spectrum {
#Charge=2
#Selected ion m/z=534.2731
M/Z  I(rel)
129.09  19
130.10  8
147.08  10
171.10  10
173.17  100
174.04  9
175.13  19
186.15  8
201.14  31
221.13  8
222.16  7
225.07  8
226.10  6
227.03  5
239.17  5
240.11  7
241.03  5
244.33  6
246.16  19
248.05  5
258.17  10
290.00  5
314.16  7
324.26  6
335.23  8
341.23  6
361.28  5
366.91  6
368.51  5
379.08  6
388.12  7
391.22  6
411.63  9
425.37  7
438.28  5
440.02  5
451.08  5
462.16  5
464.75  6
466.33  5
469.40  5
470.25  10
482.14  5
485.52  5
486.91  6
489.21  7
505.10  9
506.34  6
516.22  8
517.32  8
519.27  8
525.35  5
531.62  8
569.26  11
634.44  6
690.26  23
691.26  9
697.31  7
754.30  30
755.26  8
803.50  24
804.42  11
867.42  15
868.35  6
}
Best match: SLLGQSM[Oxidation]STK (firm, 99%)
Mods: oxidation on M7; Elemental formula: C43H78N12O17S; Calculated mass: 1066.5329 Da; Precursor mass error: -1.1 ppm; From protein: Trafficking protein particle complex subunit 9 (Trappc9, Q3U0M1); Residues: 559-568; Taxon: Mus musculus; Order not shown by the fragments: S1-L2, S6-M7
Fragment annotation:
y1	147.08
y2	248.05
y3	335.23
y5	569.26
y6	697.31
y7	754.30
y8	867.42
b2	201.14
b3	314.16
y1-H2O	129.09
a2	173.17
precursor-H2O 2+	525.35
y7 M+1	755.26
y8 M+1	868.35

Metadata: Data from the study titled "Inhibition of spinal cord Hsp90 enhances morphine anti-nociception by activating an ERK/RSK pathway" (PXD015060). Sampled organism(s): Mus musculus. The sample: material: spinal cord lysate; extract: SDS-PAGE gel slice, in-gel trypsin digest. Tandem mass spectra were obtained on Orbitrap Fusion Lumos. MS2 resolution: low (0.5 m/z tolerance).